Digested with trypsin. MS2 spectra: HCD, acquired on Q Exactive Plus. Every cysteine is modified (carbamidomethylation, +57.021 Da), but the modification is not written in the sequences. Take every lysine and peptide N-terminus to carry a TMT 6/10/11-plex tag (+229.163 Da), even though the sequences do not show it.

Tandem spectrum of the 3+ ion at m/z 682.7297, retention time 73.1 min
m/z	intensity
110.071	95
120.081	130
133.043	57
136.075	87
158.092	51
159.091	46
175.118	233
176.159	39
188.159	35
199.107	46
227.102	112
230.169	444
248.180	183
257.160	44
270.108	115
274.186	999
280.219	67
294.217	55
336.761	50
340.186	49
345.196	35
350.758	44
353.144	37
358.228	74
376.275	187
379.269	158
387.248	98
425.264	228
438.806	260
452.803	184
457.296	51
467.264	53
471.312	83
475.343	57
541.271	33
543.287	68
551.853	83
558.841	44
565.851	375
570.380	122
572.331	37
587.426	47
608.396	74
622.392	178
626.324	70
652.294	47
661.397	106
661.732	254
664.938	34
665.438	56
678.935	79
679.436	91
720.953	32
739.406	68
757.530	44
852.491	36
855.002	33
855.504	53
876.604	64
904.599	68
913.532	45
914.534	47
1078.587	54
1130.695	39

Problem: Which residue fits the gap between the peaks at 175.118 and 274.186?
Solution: The observed gap, 99.068, agrees with the residue mass of valine (V), 99.068.

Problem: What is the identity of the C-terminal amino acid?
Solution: It is arginine (R).

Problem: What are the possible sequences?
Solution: KLGFPEIIM[Oxidation]PGDVR
Conf.: 99%
Could also be: -

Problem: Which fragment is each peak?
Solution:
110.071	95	unknown
120.081	130	immonium F
133.043	57	unknown
136.075	87	unknown
158.092	51	y1-NH3+
159.091	46	unknown
175.118	233	y1+
176.159	39	unknown
188.159	35	unknown
199.107	46	internal PE-CO
227.102	112	internal PE
230.169	444	cleaved tag
248.180	183	unknown
257.160	44	y2-NH3+
270.108	115	internal PGD
274.186	999	y2+
280.219	67	unknown
294.217	55	b1++
336.761	50	unknown
340.186	49	internal PEI
345.196	35	unknown
350.758	44	b2++
353.144	37	unknown
358.228	74	unknown
376.275	187	unknown
379.269	158	b3++
387.248	98	unknown
425.264	228	unknown
438.806	260	unknown
452.803	184	b4++
457.296	51	unknown
467.264	53	unknown
471.312	83	unknown
475.343	57	unknown
541.271	33	unknown
543.287	68	y5+
551.853	83	unknown
558.841	44	unknown
565.851	375	b6++
570.380	122	unknown
572.331	37	unknown
587.426	47	b1+
608.396	74	unknown
622.392	178	b7++
626.324	70	y6-CH4SO+
652.294	47	unknown
661.397	106	precursor-CH4SO+++
661.732	254	unknown
664.938	34	unknown
665.438	56	unknown
678.935	79	b8++
679.436	91	b8++ isotope
720.953	32	unknown
739.406	68	y7-CH4SO+
757.530	44	b3+
852.491	36	y8-CH4SO+
855.002	33	unknown
855.504	53	unknown
876.604	64	a4+
904.599	68	b4+
913.532	45	unknown
914.534	47	unknown
1078.587	54	y10-CH4SO+
1130.695	39	b6+

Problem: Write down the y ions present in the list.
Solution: y1, y2 and y5.

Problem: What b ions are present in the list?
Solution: b1, b2, b3, b4, b6, b7 and b8.

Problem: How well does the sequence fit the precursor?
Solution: Computed m/z 682.7322, giving -3.7 ppm error.

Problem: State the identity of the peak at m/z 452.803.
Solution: Identity of m/z 452.803: b4++ - the first 4 residues (KLGF), charge 2+.